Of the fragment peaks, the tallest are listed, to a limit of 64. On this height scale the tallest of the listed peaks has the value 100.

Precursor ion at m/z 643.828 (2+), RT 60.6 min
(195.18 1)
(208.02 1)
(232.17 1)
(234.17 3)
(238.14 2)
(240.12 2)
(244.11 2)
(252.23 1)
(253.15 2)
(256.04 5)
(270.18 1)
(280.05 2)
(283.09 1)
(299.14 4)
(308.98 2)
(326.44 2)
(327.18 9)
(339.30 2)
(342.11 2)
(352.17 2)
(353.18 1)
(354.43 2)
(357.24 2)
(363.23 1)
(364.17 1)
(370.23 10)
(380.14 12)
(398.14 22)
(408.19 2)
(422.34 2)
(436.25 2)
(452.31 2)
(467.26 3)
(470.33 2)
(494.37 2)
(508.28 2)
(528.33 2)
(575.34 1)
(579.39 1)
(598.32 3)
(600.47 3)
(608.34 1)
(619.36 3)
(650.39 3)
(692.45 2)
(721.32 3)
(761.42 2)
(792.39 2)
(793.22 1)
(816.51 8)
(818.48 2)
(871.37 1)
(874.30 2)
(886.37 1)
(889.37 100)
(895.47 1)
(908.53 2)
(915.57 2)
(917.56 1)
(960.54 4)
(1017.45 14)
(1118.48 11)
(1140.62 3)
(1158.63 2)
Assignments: y6 650.39; y7 +A 721.32; y9 +PA 889.37; y10 +A 960.54; y11 +G 1017.45; y12 +T 1118.48; b4 327.18; b5 +A 398.14; b11 908.53; b13 +MT 1140.62; b5-H2O 380.14; b8-H2O 619.36; a4 299.14; a5 370.23; a6 467.26
Top hit: APTGAPAAAAEMTK
Estimated probability: 0.99
Mods: none
Monoisotopic mass: 1285.6336 Da
Intensity explained: 69%
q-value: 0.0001
Precursor neutral mass: 1285.641 Da

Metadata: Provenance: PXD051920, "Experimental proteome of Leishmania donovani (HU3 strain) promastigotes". The sample was obtained from Leishmania donovani. Recorded for this sample: strain: HU3; material: promastigote cells; time: mid-logarithmic growth phase; medium: RPMI with 10% fetal bovine serum and hemin. Protein cleavage by trypsin. Instrument of acquisition: LTQ Orbitrap Velos. Fragment masses are of low resolution, good to about 0.5 m/z.